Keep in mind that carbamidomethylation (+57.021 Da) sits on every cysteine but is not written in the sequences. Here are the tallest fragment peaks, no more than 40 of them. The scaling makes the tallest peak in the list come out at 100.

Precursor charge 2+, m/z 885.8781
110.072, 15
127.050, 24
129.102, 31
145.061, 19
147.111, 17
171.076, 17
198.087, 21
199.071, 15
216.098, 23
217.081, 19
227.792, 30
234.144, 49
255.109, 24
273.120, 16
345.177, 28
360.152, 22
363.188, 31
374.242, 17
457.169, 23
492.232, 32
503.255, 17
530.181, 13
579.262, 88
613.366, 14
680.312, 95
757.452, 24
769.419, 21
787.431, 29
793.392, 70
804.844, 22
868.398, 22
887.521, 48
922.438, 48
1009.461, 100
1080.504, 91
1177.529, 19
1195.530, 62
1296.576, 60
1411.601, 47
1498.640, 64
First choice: GSQSDTDASELTSEESK
Probability correct: 0.99
PTMs: none
Chemical formula: C68H111N19O36
Calculated mass: 1769.7439 Da
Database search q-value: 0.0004
From protein: ATP-dependent translocase ABCB1 (Abcb1b, P06795)
Location: 642-658
Observed mass: 1769.742 Da
Peptide ends: one end was not made by the enzyme
Marked peaks:
110.072, 15 <?>
127.050, 24 <b2-H2O>
129.102, 31 <y1-H2O>
145.061, 19 <b2>
147.111, 17 <y1>
171.076, 17 <?>
198.087, 21 <int. SQ-H2O>
199.071, 15 <int. DT-H2O>
216.098, 23 <int. SQ>
217.081, 19 <int. DT>
227.792, 30 <?>
234.144, 49 <y2>
255.109, 24 <b3-H2O>
273.120, 16 <b3>
345.177, 28 <y3-H2O>
360.152, 22 <b4>
363.188, 31 <y3>
374.242, 17 <?>
457.169, 23 <b5-H2O>
492.232, 32 <y4>
503.255, 17 <?>
530.181, 13 <?>
579.262, 88 <y5>
613.366, 14 <?>
680.312, 95 <y6>
757.452, 24 <?>
769.419, 21 <?>
787.431, 29 <?>
793.392, 70 <y7>
804.844, 22 <y15-H2O(2+)>
868.398, 22 <?>
887.521, 48 <?>
922.438, 48 <y8>
1009.461, 100 <y9>
1080.504, 91 <y10>
1177.529, 19 <y11-H2O>
1195.530, 62 <y11>
1296.576, 60 <y12>
1411.601, 47 <y13>
1498.640, 64 <y14>

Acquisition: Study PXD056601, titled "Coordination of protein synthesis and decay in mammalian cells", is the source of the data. The biological material was derived from Mus musculus. Digestion of the proteins employed trypsin. Fragment spectra were generated by HCD and measured on Orbitrap Exploris 480.